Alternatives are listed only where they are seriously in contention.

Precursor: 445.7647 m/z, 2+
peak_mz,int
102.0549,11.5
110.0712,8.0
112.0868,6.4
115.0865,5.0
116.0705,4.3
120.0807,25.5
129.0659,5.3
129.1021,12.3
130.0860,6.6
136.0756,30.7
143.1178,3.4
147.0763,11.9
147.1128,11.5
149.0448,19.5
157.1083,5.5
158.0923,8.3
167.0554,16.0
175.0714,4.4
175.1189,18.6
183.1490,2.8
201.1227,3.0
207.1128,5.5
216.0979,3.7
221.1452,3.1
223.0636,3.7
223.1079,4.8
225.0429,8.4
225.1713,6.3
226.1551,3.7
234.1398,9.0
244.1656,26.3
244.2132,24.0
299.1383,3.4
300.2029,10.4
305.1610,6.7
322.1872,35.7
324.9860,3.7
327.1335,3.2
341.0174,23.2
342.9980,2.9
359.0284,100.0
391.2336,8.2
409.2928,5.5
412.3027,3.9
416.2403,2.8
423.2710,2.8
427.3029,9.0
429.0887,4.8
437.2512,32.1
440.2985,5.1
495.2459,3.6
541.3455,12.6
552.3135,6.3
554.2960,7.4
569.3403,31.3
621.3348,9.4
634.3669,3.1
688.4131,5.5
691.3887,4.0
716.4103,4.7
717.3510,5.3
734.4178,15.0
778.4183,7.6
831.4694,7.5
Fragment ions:
y2 322.1872
p-NH3++ 437.2512
b5 569.3403
imm F 120.0807
y1 175.1189
y6 734.4178
a5 541.3455
imm E 102.0549
y5 621.3348
y1-NH3 158.0923
y2-NH3 305.1610
imm R-NH3 112.0868
b5-NH3 552.3135
a6 688.4131
y1-H2O 157.1083
b4 440.2985
b6 716.4103
a4 412.3027
b4-NH3 423.2710
Proposed sequence: RLGIEFR (near certain, 99%)
Modified residues: none
Elemental formula: C40H67N13O10
Monoisotopic mass: 889.5134 Da
Mass error: +1.6 ppm
Matched intensity: 35%
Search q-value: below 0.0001
Order not fixed by the main ion series: G3-I4

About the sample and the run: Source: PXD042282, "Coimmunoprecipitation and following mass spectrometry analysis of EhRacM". This one is from Entamoeba histolytica HM-1:IMSS. Sample conditions: strain: HM-1:IMSS; material: trophozoites; genotype: empty vector (pEhEx-HA mock); treatment: DSP crosslinking; medium: BIS medium; extract: anti-HA co-immunoprecipitation eluate. Digested with trypsin. Note that the instrument was Orbitrap Fusion Lumos.